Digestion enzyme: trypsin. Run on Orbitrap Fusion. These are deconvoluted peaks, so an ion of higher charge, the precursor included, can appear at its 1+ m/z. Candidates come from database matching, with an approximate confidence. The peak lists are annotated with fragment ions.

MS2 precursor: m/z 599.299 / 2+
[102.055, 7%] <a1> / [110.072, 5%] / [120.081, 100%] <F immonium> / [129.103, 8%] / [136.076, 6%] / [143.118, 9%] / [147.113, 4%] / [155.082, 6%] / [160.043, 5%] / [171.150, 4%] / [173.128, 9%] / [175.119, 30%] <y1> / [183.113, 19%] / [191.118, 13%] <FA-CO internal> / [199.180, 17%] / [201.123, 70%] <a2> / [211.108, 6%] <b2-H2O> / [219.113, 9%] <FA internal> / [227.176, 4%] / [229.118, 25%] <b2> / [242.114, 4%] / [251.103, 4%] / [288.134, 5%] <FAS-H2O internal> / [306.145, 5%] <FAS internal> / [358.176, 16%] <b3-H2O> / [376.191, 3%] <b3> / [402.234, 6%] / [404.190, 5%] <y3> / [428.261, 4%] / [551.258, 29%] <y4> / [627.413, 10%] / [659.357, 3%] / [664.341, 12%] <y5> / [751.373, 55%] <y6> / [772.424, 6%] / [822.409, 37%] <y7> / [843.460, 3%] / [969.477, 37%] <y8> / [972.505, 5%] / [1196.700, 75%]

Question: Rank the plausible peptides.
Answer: EVFASLFNDR
Confidence: confident, 99%